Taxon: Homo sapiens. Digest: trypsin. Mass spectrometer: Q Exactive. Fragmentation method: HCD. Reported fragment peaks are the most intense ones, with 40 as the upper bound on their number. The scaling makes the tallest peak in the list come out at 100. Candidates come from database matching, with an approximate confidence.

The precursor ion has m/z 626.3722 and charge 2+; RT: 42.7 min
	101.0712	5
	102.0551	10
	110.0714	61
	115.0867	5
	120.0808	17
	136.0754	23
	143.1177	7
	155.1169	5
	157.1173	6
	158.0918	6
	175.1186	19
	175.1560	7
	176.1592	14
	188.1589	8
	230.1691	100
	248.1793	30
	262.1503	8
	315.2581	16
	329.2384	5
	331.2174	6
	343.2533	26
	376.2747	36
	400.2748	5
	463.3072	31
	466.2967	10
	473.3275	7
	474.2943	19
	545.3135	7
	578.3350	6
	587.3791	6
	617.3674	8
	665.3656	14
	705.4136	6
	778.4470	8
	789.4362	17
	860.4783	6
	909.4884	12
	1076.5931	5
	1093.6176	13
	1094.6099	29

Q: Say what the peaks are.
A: y1 = 376.2747 | y2 = 463.3072 | y3 = 578.3350 | y4 = 665.3656 | y5 = 778.4470 | y6 = 909.4884 | b1 = 343.2533 | b2 = 474.2943 | b3 = 587.3791 | b5 = 789.4362 | a1 = 315.2581 | precursor-H2O^2+ = 617.3674 | tag ion = 230.1691

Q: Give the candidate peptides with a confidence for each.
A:
  (+229.16)-LMLSDSK(+229.16) - confident